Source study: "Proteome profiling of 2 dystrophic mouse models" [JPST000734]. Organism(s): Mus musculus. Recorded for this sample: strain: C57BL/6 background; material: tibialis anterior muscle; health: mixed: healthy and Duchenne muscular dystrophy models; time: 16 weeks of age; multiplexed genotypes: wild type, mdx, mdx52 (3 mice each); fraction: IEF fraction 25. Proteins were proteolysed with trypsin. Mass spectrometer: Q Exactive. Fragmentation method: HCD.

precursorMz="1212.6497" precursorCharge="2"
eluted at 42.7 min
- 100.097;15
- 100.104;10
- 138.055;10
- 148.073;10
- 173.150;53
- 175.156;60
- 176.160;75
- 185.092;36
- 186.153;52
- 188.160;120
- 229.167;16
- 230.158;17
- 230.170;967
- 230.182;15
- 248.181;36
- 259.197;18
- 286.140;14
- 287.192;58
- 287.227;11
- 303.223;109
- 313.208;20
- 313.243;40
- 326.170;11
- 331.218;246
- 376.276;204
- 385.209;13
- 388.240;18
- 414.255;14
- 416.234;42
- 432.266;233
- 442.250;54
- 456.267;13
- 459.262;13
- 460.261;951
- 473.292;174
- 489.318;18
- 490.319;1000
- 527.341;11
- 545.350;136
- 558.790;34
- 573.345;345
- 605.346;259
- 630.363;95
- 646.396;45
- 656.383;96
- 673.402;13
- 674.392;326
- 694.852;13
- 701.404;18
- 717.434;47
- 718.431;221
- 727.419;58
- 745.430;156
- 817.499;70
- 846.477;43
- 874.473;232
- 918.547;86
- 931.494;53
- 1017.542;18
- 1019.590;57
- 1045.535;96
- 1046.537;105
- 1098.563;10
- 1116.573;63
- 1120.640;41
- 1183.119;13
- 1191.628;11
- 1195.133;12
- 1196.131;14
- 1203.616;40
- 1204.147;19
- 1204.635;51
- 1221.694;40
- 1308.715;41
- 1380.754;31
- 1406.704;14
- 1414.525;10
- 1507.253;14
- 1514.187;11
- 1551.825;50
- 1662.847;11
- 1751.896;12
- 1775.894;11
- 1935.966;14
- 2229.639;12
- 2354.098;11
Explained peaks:
whole tag: 230.170
a_1: 303.223
b_1: 331.218
y_1: 376.276
a_2: 432.266
b_2-H2O: 442.250
b_2: 460.261
y_2-NH3: 473.292
y_2: 490.319
a_3: 545.350
b_3: 573.345
y_3: 605.346
a_4: 646.396
b_4-H2O: 656.383
b_4: 674.392
y_4-NH3: 701.404
a_5: 717.434
y_4: 718.431
b_5-H2O: 727.419
b_5: 745.430
y_5: 817.499
a_6: 846.477
b_6: 874.473
y_6: 918.547
b_7: 931.494
a_8: 1017.542
y_7: 1019.590
b_8: 1045.535
b_8 13C: 1046.537
b_9-H2O: 1098.563
b_9: 1116.573
y_8: 1120.640
b_10: 1203.616
y_9: 1221.694
y_10: 1308.715
y_14-NH3: 1662.847
Best match: [+229.1629]-TEITAEGNASTTTTVIDNK[+229.1629]
Confidence: 99%
Mods: a TMT 6/10/11-plex tag on the N-terminus and a TMT 6/10/11-plex tag on K19
Elemental formula: C96[13C]8H176N24[15N]2O39
Calculated monoisotopic mass: 2423.2797 Da
Precursor mass error: +2.1 ppm
Matched intensity: 84%
Observed mass: 2423.285 Da